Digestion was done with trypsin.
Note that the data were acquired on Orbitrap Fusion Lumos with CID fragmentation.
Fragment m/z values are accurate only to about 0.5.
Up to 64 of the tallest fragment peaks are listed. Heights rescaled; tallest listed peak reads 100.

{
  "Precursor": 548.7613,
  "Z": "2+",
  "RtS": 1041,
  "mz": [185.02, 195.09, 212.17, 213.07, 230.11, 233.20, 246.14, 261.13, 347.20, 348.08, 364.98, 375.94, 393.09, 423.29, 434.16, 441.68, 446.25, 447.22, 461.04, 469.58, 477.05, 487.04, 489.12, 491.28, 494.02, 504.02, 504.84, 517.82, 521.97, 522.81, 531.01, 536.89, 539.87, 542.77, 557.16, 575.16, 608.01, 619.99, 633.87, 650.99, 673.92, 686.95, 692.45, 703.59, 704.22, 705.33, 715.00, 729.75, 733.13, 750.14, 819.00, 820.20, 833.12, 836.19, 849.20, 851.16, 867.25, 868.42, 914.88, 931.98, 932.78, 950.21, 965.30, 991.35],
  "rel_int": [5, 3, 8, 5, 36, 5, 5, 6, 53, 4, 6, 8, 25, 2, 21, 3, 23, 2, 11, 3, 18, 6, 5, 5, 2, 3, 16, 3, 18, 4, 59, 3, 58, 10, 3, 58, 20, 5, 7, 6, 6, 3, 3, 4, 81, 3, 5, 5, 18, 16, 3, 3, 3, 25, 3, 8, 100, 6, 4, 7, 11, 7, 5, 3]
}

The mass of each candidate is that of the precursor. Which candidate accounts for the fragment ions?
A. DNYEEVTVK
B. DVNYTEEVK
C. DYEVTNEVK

A (DNYEEVTVK). Match counts for b and y ions: 15 for A, 6 for B and 6 for C.

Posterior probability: 99%
Peaks accounted for: 230.11 b2 | 246.14 y2 | 347.20 y3 | 364.98 a3 | 375.94 b3-NH3 | 393.09 b3 | 434.16 y7^2 | 446.25 y4 | 447.22 y4 isotope | 494.02 a4 | 504.02 b4-H2O | 521.97 b4 | 522.81 b4 isotope | 539.87 p-H2O^2 | 557.16 y5-H2O | 575.16 y5 | 650.99 b5 | 704.22 y6 | 705.33 y6 isotope | 733.13 b6-NH3 | 750.14 b6 | 833.12 b7-H2O | 849.20 y7-H2O | 851.16 b7 | 867.25 y7 | 868.42 y7 isotope | 950.21 b8